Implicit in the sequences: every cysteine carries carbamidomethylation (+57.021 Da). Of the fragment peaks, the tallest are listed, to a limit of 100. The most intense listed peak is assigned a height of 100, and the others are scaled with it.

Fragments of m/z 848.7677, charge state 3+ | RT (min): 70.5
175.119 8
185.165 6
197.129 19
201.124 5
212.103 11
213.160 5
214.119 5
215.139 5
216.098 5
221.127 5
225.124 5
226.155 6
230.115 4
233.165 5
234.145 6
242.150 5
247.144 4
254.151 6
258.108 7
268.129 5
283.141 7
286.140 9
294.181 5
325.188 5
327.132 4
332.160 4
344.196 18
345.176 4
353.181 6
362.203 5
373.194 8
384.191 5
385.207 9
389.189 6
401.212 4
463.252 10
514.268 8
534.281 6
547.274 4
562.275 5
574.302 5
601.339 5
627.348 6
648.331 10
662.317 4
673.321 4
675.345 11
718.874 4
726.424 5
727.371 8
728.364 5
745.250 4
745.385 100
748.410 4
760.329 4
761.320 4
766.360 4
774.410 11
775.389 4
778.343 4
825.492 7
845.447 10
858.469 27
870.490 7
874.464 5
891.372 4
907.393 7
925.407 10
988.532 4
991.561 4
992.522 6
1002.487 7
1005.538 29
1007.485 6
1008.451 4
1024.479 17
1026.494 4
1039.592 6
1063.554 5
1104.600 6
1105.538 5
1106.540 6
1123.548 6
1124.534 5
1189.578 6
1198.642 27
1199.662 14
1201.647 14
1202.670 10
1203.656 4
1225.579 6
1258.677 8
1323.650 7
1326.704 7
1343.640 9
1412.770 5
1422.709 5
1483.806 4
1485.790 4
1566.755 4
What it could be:
* VGNYDQTFVVYGPVFLPNATQSK (99%)
PTMs: none
Elemental formula: C118H174N28O35
Calculated monoisotopic mass: 2543.2696 Da
Precursor neutral mass: 2543.281 Da
Order not shown by the fragments: V1-T7, S22-K23
Peak assignments:
- 197.13: int(PV)
- 212.10: int(PN)
- 216.10: int(QS)
- 230.12: int(QT)
- 234.15: y2
- 247.14: int(FV)
- 254.15: int(GPV)
- 283.14: int(PNA)
- 325.19: int(LPN)
- 344.20: y3-H2O
- 345.18: y3-NH3
- 362.20: y3
- 373.19: y7++
- 384.19: int(PNAT)
- 463.25: y4
- 534.28: y5
- 601.34: y11++
- 648.33: y6
- 727.37: y7-H2O
- 728.36: y7-NH3
- 745.39: y7
- 760.33: b7-H2O
- 761.32: b7-NH3
- 778.34: b7
- 858.47: y8
- 907.39: b8-H2O
- 925.41: b8
- 1005.54: y9
- 1024.48: b9
- 1104.60: y10
- 1105.54: b10-H2O
- 1106.54: b10-H2O iso1
- 1123.55: b10
- 1201.65: y11
- 1258.68: y12
- 1343.64: b12

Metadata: The digesting enzyme was trypsin. Fragmented using HCD.